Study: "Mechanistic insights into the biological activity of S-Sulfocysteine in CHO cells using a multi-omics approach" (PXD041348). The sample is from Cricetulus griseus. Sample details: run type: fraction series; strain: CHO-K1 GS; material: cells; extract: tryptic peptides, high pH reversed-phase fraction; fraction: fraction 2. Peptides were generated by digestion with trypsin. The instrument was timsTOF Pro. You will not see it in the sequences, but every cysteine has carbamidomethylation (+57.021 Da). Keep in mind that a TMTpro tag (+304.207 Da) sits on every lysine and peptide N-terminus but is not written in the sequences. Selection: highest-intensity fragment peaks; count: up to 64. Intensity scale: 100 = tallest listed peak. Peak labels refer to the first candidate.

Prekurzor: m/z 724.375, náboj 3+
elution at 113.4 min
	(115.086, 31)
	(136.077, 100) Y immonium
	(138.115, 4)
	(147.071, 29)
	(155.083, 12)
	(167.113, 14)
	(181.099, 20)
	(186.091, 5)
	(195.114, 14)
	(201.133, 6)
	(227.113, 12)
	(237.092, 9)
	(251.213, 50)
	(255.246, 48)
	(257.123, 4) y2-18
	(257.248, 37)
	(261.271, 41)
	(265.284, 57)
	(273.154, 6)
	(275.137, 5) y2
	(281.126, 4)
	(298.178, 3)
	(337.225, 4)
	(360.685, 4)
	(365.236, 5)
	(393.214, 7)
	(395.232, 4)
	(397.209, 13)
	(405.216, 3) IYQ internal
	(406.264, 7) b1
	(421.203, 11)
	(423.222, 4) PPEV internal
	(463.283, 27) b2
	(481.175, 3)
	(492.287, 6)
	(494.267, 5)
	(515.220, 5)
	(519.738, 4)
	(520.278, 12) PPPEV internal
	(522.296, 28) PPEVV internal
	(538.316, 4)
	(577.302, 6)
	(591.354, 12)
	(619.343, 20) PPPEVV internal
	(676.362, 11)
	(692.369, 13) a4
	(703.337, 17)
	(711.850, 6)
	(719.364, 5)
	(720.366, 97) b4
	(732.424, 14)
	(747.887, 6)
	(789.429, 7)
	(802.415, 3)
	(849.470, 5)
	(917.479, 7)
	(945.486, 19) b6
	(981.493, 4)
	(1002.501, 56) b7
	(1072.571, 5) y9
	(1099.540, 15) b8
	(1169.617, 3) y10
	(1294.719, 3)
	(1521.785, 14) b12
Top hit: TGPCPQGPPPEVVIYQQ, confident
PTMs: only the fixed ones | Calculated mass: 2170.1053 Da | Share of listed intensity explained: 43% | Backbone bonds with an ion: 8 of 16 | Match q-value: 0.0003 | From protein: Prostaglandin reductase 1 (Ptgr1, A0A8C2LI73) | Protein's organism: Cricetulus griseus | Measured neutral mass: 2170.103 Da | Termini: one end was not made by the enzyme